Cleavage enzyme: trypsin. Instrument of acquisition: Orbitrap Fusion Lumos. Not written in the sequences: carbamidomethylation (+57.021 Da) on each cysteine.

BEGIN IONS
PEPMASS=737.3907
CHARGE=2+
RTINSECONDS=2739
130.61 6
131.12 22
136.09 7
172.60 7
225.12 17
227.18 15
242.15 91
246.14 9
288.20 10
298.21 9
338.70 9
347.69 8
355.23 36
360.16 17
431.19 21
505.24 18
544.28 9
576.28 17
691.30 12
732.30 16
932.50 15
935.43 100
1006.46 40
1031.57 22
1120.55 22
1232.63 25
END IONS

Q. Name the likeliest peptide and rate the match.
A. LQLLAPFDAWDGK - very strong

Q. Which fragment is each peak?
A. b2-NH3 at 225.12 | int(LL) at 227.18 | b2 at 242.15 | int(LLA) at 298.21 | b3 at 355.23 | int(PFD) at 360.16 | int(APFD) at 431.19 | y4 at 505.24 | y5 at 576.28 | y6 at 691.30 | int(PFDAWD) at 732.30 | y8 at 935.43 | y9 at 1006.46 | y11 at 1232.63

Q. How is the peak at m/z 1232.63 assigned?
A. The annotation at m/z 1232.63 is y11, which stands for the last 11 residues (LLAPFDAWDGK), charge 1+.

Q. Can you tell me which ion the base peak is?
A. Identity of m/z 935.43: y8 - the last 8 residues (PFDAWDGK), charge 1+.

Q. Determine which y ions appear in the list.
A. y4, y5, y6, y8, y9 and y11.

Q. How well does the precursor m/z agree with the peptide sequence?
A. With a calculated m/z of 737.3905, the error comes to +0.3 ppm.